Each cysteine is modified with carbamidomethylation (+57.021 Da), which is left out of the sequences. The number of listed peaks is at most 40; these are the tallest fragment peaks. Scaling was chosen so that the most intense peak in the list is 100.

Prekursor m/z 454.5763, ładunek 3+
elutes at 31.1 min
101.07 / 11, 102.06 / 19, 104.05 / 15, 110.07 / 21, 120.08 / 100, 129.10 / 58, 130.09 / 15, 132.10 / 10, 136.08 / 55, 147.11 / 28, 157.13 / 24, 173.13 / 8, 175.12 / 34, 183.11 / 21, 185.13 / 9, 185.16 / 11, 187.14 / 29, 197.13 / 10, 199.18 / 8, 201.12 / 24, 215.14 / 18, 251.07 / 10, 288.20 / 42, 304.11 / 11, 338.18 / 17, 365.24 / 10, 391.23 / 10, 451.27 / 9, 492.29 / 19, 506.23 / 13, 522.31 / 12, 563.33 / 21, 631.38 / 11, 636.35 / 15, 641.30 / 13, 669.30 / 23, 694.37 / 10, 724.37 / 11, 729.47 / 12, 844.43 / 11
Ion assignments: 175.12 (y_1 +R), 338.18 (y_2 +Y), 451.27 (y_3 +L), 522.31 (y_4 +A), 636.35 (y_5 +N), 120.08 (Imm-F), 136.08 (Imm-Y)
Hits:
1. KYTSVFNALYR: 99%
Modified residues: none | Calculated monoisotopic mass: 1360.7139 Da | Share of listed intensity explained: 30% | Cleavages seen: 5 of 10 | Observed mass: 1360.707 Da | Residues whose order the peaks leave open: K1-F6

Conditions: Taxon: Pocillopora acuta. The sample: material: whole larvae (pool of 10); time: stage 4 settler. Proteolysis: trypsin. These are HCD spectra acquired on Q Exactive HF.